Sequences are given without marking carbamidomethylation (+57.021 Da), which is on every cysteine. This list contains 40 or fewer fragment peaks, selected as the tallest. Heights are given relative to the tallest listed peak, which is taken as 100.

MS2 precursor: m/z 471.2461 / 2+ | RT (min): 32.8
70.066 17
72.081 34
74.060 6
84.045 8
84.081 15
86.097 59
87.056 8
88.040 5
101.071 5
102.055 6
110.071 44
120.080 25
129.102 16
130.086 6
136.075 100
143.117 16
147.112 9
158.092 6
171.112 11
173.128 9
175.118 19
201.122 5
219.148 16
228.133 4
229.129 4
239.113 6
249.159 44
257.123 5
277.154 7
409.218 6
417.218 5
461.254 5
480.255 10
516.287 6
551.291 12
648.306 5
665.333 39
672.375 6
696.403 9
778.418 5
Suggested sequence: YLNAAYAR (prob. 99%)
Elemental formula: C43H64N12O12
Share of listed intensity explained: 54%
Bond coverage: 6 of 7
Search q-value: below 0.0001
Species: Sparus aurata
Neutral mass: 940.478 Da
Fragment ions: [(136.075, "Imm-Y"), (86.097, "Imm-L/I"), (249.159, "a2"), (665.333, "y6"), (175.118, "y1"), (551.291, "y5"), (480.255, "y4"), (87.056, "Imm-N"), (277.154, "b2"), (158.092, "y1-NH3"), (409.218, "y3"), (778.418, "y7"), (648.306, "y6-NH3"), (257.123, "internal NAA"), (228.133, "internal LN"), (229.129, "y2-NH3")]

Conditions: Sample from Sparus aurata. Sample details: material: skin mucus; treatment: hypoxia. Digestion protease: trypsin. Instrument for these spectra: Q Exactive.